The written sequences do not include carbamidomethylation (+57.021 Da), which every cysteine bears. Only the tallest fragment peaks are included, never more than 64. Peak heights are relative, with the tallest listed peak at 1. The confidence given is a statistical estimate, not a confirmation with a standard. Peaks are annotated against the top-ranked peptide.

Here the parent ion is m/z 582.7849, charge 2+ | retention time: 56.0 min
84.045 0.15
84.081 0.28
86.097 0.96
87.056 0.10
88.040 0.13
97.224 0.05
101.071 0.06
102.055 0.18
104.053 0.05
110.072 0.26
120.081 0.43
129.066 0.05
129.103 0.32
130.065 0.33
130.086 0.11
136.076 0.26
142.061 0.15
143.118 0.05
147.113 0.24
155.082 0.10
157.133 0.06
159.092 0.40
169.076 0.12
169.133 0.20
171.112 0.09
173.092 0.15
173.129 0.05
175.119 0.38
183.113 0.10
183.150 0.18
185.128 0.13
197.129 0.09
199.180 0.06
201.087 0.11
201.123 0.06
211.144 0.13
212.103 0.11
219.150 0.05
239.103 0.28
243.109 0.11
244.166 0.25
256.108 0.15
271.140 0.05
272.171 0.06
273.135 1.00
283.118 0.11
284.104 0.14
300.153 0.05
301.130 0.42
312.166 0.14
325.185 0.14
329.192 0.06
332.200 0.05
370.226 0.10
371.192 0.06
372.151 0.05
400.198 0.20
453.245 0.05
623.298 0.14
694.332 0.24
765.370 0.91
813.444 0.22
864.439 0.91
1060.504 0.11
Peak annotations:
ion	m/z
a1	87.056
immonium M	104.053
immonium Y	136.076
internal VA-28	143.118
internal GP	155.082
immonium W	159.092
internal VA	171.112
y1	175.119
y2	272.171
a2	273.135
b2-18	283.118
b2-17	284.104
b2	301.130
y3-17	312.166
y3	329.192
b3	400.198
y5	623.298
y6	694.332
y7	765.370
y8	864.439
Best candidate: NWVAAMYGPR (prob. 99%)
Error: +0.6 ppm
Explained intensity: 45%
Bonds covered: 7 of 9
Protein match: Aminopeptidase (MXAN_1197, Q1DD17)
Position in protein: 659-668
Taxon: Myxococcus xanthus
Observed mass: 1163.555 Da
Order not fixed by the main ion series: N1-W2, M6-Y7

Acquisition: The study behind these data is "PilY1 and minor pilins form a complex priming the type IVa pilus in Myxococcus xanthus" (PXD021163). Sample species: Myxococcus xanthus DK 1622. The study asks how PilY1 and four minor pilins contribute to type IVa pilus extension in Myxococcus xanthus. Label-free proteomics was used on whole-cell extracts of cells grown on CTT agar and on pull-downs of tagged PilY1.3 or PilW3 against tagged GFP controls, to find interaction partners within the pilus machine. Conditions of this sample: strain: DK1622 derivative. The peptides result from digestion with trypsin. The mass spectrometer was Q Exactive.